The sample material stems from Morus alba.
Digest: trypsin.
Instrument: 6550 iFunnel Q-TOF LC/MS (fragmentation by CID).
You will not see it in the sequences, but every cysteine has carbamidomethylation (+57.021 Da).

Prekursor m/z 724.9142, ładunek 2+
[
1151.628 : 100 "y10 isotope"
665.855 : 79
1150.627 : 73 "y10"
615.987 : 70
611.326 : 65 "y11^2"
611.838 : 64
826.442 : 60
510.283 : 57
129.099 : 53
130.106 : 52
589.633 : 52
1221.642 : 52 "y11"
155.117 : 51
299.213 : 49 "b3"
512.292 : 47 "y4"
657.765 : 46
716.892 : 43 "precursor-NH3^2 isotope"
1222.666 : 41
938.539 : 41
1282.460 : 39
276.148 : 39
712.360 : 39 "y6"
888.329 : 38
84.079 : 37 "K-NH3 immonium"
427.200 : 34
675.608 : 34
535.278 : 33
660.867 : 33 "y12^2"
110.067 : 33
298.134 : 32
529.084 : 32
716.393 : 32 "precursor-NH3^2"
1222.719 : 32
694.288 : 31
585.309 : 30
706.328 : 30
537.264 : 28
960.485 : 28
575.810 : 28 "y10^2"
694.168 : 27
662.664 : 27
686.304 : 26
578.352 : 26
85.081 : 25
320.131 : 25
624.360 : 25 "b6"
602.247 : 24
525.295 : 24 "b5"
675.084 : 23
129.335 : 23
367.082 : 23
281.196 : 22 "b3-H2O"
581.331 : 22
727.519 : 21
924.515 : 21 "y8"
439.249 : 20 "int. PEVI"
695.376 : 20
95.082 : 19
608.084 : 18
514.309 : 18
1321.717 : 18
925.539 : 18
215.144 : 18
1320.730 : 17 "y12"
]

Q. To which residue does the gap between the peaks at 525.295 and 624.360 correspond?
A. Delta = 99.065; match: valine (V) (residue mass 99.068).

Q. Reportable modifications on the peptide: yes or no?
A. No, none.

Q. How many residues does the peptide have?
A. It contains 13 residues.

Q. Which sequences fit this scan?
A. KVAPEVIAEHTVR
ID confidence: 0.99